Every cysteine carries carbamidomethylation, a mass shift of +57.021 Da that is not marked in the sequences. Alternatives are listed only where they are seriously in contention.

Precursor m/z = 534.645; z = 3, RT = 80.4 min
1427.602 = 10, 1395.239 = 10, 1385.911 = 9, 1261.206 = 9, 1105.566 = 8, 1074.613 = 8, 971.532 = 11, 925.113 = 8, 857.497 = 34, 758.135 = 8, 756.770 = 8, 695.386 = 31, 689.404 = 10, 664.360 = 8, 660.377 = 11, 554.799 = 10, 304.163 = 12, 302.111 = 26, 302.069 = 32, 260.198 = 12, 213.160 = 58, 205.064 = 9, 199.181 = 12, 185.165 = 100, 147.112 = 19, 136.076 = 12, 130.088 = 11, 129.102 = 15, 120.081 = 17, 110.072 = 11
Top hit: VLAPLHNPANIMAIK
Probability correct: 99%
Alternative assignments: n/a
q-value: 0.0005 | From protein: Acetate kinase (ackA, A0A3Q8C9Y6) | Position in protein: 115-129 | Precursor neutral mass: 1600.913 Da | Order not fixed by the main ion series: V1-L2, A3-L5, P8-A9, N10-A13
Fragment matches: 110.072 -> immonium H; 129.102 -> y1-H2O; 130.088 -> y1-NH3; 147.112 -> y1; 185.165 -> a2; 213.160 -> b2; 260.198 -> y2; 554.799 -> y10(2+); 689.404 -> y6; 695.386 -> y13(2+); 857.497 -> y8; 971.532 -> y9

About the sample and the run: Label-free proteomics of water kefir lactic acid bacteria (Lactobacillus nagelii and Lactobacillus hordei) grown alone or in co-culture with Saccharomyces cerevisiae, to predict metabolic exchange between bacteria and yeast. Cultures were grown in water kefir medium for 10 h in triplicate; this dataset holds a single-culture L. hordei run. Sample details: organism: Liquorilactobacillus hordei; strain: TMW 1.1822; material: whole culture cells; treatment: none (single culture); time: 10 hour; medium: water kefir medium. Protease used: trypsin. Fragmentation was carried out by HCD, with Q Exactive HF as the instrument.